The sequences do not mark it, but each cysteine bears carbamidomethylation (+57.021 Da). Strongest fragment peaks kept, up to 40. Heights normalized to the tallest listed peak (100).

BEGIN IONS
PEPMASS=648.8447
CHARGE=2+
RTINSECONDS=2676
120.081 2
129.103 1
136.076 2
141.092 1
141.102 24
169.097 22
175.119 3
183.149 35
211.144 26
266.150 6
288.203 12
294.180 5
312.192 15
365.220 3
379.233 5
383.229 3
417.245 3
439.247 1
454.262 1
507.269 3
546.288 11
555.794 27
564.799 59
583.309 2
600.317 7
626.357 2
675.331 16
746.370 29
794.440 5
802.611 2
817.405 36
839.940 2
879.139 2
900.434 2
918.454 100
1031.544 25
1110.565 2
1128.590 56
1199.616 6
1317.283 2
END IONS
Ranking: {"PAPLTAAEEELR": "99%"}
PTMs: none | Elemental formula: C56H93N15O20 | Error: +2.1 ppm | Cleavages seen: 11 of 11 | Protein match: Twinfilin-1 (TWF1, Q12792) | Order not fixed by the main ion series: none
Annotation: a2 (141.102), b2 (169.097), y1 (175.119), PL-CO internal (183.149), PL internal (211.144), b3 (266.150), y2 (288.203), PLT-H2O internal (294.180), PLT internal (312.192), b4 (379.233), APLT internal (383.229), y3 (417.245), y9-H2O++ (507.269), y4 (546.288), y10-H2O++ (555.794), y10++ (564.799), PLTAAE internal (583.309), y11++ (600.317), y5 (675.331), y6 (746.370), y7 (817.405), y8-H2O (900.434), y8 (918.454), y9 (1031.544), y10 (1128.590)

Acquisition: The biological source of the sample is Homo sapiens. Dissociation method: HCD.